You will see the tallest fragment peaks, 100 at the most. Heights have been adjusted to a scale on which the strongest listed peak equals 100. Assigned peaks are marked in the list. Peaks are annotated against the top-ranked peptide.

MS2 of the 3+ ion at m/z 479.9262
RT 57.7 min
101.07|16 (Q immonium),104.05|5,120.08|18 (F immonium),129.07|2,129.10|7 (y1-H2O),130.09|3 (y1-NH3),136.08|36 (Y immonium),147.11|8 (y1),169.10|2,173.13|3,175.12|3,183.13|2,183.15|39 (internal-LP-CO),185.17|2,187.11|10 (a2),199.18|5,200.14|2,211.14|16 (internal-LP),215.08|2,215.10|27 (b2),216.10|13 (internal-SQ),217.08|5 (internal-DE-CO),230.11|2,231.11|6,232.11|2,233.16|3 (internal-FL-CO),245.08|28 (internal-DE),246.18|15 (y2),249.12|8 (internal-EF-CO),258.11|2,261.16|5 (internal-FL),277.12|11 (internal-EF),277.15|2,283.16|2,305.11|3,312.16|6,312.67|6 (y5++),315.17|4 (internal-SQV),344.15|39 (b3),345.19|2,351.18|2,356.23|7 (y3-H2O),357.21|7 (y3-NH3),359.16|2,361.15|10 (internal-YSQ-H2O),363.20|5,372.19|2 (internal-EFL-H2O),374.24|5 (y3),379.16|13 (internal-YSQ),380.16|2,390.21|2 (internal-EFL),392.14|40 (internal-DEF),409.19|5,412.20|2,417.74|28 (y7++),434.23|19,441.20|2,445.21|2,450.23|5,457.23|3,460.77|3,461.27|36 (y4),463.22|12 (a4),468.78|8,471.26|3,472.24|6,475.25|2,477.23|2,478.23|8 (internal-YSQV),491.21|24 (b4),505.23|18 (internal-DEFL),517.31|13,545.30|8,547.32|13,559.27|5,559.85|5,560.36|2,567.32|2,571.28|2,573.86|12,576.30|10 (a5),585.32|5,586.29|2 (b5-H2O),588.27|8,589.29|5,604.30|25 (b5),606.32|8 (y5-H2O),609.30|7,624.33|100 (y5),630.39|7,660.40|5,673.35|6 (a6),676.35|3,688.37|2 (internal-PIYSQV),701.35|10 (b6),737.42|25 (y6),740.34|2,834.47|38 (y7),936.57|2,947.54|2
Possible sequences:
1) VDEFLPIYSQVK [0.99]
Modifications: none
Chemical formula: C68H104N14O20
Protein: Myosin light chain alkali (PSYICH_LOCUS12988, A0A9P0GK47)
Position in protein: 64-75
Protein's organism: Psylliodes chrysocephalus
Observed mass: 1436.757 Da
Order not shown by the fragments: V1-D2

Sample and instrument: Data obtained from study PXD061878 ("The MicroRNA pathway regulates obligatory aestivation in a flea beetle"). Sample: Psylliodes chrysocephalus. Digest: trypsin. The peptide ions were fragmented by HCD; the mass spectrometer was Q Exactive.